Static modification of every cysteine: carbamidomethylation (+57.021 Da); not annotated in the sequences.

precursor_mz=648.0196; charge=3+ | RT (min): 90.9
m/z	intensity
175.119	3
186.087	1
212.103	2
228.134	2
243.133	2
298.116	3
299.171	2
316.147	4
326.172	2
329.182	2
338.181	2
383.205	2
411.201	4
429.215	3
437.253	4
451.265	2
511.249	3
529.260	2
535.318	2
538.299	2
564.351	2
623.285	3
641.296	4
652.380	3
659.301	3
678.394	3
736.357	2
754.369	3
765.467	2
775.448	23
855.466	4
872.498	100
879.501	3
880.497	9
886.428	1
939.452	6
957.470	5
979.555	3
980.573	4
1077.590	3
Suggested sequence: EWLETINALPPNLIYR
Match confidence: 99%
Modified residues: none; Elemental formula: C91H140N22O25; Calculated monoisotopic mass: 1941.0360 Da; Intensity explained: 77%; Order not shown by the fragments: E1-L3, E4-T5, I6-N7
What each peak is: y1 175.119 | int(NA) 186.087 | int(PN) 212.103 | int(IN) 228.134 | int(LE) 243.133 | b2-H2O 298.116 | int(INA) 299.171 | int(TIN) 329.182 | y2 338.181 | b3-H2O 411.201 | b3 429.215 | y3 451.265 | y4 564.351 | b5-H2O 641.296 | b5 659.301 | y5 678.394 | b6-H2O 754.369 | y6 775.448 | y7-NH3 855.466 | y7 872.498 | b7 886.428 | b8-H2O 939.452 | b8 957.470

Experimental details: Species of origin: Sordaria macrospora. Proteins were subjected to digestion with trypsin.